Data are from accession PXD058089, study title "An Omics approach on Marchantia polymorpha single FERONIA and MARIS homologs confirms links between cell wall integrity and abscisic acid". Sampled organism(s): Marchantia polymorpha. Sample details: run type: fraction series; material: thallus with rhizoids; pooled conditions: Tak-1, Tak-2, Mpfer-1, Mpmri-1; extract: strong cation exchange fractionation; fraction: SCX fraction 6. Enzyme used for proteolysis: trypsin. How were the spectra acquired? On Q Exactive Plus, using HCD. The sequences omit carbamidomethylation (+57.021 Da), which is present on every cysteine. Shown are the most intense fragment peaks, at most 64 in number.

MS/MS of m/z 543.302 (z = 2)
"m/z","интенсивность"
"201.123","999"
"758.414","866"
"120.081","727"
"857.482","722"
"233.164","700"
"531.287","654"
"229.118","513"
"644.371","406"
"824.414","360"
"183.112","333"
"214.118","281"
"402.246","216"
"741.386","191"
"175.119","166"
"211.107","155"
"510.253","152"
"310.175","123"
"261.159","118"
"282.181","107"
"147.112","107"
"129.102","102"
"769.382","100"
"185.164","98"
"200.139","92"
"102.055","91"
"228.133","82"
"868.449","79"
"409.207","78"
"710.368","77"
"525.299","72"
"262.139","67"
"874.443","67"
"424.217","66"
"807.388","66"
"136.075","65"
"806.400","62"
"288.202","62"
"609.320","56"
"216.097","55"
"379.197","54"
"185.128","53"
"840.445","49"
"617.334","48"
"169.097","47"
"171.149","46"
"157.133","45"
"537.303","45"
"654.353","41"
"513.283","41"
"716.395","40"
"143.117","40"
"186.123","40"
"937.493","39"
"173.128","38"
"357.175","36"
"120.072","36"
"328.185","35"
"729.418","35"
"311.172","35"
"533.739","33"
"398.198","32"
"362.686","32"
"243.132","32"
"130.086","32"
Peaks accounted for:
| m/z | ion |
|---|---|
| 175.119 | y1 +R |
| 288.202 | y2 +L |
| 402.246 | y3 +N |
| 531.287 | y4 +E |
| 644.371 | y5 +I |
| 758.414 | y6 +N |
| 857.482 | y7 +V |
| 229.118 | b2 +EV |
| 328.185 | b3 +V |
| 741.386 | y6-NH3 |
| 211.107 | b2-H2O |
| 310.175 | b3-H2O |
| 424.217 | b4-H2O |
| 537.303 | b5-H2O |
| 102.055 | a1 |
| 201.123 | a2 |
| 186.123 | VN-CO internal |
| 200.139 | NI-CO internal |
| 214.118 | VN internal |
| 228.133 | NI internal |
| 243.132 | IE internal |
| 357.175 | NIE internal |
Potential peptides: {"EVVNIENLR": "very high, 99%"}
Chemical formula: C46H80N14O16 | Monoisotopic mass: 1084.5877 Da | Explained intensity: 57% | Bonds covered: 7 of 8 | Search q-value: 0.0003 | Organism: Marchantia polymorpha | Order not shown by the fragments: E1-V2